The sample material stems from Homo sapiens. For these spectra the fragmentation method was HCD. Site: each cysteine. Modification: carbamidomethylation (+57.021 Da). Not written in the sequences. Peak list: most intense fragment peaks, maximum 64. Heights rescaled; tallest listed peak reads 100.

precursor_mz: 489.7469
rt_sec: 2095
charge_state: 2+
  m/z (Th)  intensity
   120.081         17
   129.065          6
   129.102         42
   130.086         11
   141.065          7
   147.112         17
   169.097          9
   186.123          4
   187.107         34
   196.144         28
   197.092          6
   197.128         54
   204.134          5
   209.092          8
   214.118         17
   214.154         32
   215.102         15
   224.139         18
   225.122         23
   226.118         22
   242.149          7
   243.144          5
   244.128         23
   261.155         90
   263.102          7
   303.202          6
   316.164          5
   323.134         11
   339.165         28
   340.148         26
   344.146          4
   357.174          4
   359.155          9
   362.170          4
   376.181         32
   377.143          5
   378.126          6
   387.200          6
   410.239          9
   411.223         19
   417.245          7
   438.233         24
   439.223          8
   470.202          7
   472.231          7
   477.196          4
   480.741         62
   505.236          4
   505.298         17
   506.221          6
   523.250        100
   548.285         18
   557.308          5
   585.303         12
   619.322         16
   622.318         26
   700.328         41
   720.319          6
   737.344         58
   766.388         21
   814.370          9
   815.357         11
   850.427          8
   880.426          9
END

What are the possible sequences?
QLDVFDNK
Estimated confidence: 0.99

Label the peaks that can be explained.
523.250 y4 | 261.155 y2 | 480.741 parent-18^2 | 737.344 y6 | 129.102 y1-18 | 700.328 b6-18 | 187.107 internal DV-28 | 214.154 a2 | 376.181 y3 | 339.165 b3-18 | 622.318 y5 | 340.148 b3-17 | 438.233 b4-18 | 225.122 b2-17 | 244.128 y2-17 | 224.139 b2-18 | 120.081 imm(F) | 147.112 y1 | 215.102 internal DV | 585.303 b5-18 | 815.357 b7-17 | 130.086 y1-17 | 359.155 y3-17 | 814.370 b7-18 | 850.427 y7 | 263.102 internal FD | 242.149 b2 | 506.221 y4-17 | 720.319 y6-17 | 377.143 internal FDN | 243.144 y2-18 | 357.174 b3 | 362.170 internal DVF | 505.236 y4-18 | 477.196 internal DVFD

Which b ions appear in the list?
b2 and b3.

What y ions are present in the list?
y1, y2, y3, y4, y5, y6 and y7.

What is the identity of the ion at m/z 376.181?
m/z 376.181 corresponds to y3, i.e. the last 3 residues (DNK), charge 1+.

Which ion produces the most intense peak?
m/z 523.250 is identified as y4, representing the last 4 residues (FDNK), charge 1+.